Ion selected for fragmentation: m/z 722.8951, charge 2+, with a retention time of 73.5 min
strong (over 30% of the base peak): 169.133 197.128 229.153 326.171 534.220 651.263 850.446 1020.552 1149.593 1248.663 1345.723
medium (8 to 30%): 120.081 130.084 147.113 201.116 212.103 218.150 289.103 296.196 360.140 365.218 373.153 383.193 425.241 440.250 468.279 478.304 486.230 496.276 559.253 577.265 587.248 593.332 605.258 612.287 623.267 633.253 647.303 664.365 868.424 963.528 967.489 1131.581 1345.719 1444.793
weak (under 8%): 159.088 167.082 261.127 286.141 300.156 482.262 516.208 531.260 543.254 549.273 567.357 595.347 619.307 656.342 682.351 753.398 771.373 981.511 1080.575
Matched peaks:
* 147.113 = y1 +K
* 218.150 = y2 +A
* 365.218 = y3 +F
* 478.304 = y4 +I
* 593.332 = y5 +D
* 664.365 = y6 +A
* 850.446 = y7 +W
* 963.528 = y8 +I
* 1020.552 = y9 +G
* 1149.593 = y10 +E
* 1248.663 = y11 +V
* 1345.719 = y12 +P
* 197.128 = b2 +VP
* 296.196 = b3 +V
* 425.241 = b4 +E
* 482.262 = b5 +G
* 595.347 = b6 +I
* 967.489 = b9 +WAD
* 1080.575 = b10 +I
* 130.084 = y1-NH3
* 1131.581 = y10-H2O
* 169.133 = a2
* 1444.793 = parent
* 286.141 = internal-VEG
* 300.156 = internal-EGI
* 326.171 = internal-PVE
* 373.153 = internal-WAD
* 383.193 = internal-PVEG
* 496.276 = internal-PVEGI
* 120.081 = immonium F
Sequence: VPVEGIWADIFAK (confident, 99%)
Molecular formula: C70H105N15O18
Order not fixed by the main ion series: none

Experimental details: enzyme=trypsin.